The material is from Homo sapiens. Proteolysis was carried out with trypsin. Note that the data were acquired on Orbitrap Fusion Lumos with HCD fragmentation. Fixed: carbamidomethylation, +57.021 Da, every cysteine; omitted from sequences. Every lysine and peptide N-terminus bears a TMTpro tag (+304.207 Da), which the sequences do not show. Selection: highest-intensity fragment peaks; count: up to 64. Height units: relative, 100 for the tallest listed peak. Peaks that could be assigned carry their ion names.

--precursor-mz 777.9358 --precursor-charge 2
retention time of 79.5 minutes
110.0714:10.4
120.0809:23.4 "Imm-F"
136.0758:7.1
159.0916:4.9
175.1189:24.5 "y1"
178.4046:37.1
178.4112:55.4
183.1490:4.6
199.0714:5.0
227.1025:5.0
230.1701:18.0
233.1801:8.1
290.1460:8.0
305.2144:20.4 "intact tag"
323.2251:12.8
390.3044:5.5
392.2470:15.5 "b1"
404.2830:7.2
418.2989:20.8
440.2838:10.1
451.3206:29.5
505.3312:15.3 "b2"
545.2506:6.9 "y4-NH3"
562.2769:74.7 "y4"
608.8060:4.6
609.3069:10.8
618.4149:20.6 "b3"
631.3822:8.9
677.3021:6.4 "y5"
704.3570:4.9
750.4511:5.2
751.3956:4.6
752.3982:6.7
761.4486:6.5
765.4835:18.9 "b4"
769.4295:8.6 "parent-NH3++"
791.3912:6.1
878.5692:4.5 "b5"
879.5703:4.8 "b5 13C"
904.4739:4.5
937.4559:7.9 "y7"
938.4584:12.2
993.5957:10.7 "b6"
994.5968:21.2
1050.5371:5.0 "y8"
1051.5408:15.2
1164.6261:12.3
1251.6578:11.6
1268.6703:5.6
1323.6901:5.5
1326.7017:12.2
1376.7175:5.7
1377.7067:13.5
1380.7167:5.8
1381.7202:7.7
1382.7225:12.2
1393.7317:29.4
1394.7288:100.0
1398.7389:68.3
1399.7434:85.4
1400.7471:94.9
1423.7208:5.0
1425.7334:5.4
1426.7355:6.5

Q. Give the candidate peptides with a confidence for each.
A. SLLFLDNCLR
Reliability: high

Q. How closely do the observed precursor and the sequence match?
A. We calculate m/z 777.9353, so the error is +0.6 ppm.

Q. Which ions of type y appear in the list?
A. y1, y4, y5, y7 and y8.